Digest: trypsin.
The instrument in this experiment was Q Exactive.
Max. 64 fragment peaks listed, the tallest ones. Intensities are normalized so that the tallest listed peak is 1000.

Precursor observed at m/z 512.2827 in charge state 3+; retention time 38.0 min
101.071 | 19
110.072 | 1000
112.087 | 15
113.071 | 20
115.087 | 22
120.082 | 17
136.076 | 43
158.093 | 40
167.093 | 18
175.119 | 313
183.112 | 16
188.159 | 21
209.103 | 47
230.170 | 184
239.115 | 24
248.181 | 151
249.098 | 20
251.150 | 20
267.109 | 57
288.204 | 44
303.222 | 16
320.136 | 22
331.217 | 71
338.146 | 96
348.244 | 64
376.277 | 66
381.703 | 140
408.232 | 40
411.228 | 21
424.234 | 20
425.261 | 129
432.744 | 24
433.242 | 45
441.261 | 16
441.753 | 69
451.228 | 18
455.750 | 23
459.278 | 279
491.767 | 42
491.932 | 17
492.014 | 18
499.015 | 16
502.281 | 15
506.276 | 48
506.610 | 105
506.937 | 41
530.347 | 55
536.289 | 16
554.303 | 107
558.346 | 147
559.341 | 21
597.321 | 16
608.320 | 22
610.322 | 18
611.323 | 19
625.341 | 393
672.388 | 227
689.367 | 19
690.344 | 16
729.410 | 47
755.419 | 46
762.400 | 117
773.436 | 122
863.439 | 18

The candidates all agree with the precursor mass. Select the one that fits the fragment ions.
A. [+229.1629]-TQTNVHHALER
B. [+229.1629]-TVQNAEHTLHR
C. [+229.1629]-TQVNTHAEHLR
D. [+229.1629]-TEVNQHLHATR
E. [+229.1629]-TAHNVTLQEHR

Chosen: C ([+229.1629]-TQVNTHAEHLR). Matched b and y ions per candidate: 8 for A, 6 for B, 14 for C, 2 for D and 2 for E.

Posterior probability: 0.99
Assigned peaks: imm(H) at 110.07; y5 at 625.34; y1 at 175.12; b2 at 459.28; b4 at 672.39; cleaved tag at 230.17; b3 at 558.35; y6++ at 381.70; y3 at 425.26; b5 at 773.44; y6 at 762.40; y4 at 554.30; p-NH3+++ at 506.61; int. HAE at 338.15; b1 at 331.22; int. EH at 267.11; a3 at 530.35; p-H2O+++ at 506.28; int. HA at 209.10; b5-H2O at 755.42; y2 at 288.20; y1-NH3 at 158.09; y3-NH3 at 408.23; int. TH at 239.12; b6++ at 455.75; int. HAE-H2O at 320.14; y5-NH3 at 608.32; int. EH-H2O at 249.10; int. HL at 251.15; imm(Q) at 101.07; int. AEHL at 451.23; y7 at 863.44; b2-H2O at 441.26; a1 at 303.22; y4-H2O at 536.29; imm(R-NH3) at 112.09